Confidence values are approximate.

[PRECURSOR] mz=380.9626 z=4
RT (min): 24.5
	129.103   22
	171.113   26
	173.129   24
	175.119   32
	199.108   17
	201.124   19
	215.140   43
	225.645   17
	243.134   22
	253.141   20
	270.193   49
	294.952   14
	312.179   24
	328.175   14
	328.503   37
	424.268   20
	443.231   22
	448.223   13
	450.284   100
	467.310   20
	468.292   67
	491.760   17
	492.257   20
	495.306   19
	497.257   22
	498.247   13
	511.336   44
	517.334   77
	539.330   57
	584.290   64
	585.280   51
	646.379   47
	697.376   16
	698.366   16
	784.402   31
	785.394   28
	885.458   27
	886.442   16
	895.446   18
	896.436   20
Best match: RLPTAPTSLSGQHR
Certainty: very strong
Other candidates: n/a
Mods: none
Chemical formula: C64H109N23O20
Theoretical neutral mass: 1519.8219 Da
Precursor error: -0.4 ppm
Protein match: Uncharacterized protein C8orf58 (C8orf58, Q8NAV2)
Measured neutral mass: 1519.821 Da
Assignments: 171.11: internal-PT-CO, 173.13: internal-SL-CO, 175.12: y1+, 199.11: internal-PT, 201.12: internal-SL, 225.65: b4-H2O++, 270.19: b2+, 312.18: y2+, 328.18: y9+++, 443.23: y8++, 450.28: b4-H2O+, 468.29: b4+, 491.76: y9++, 497.26: y4+, 511.34: a5+, 539.33: b5+, 584.29: y5+, 697.38: y6+, 784.40: y7+, 885.46: y8+

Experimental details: Species: Homo sapiens. Proteolysis: trypsin. Fragmentation: HCD.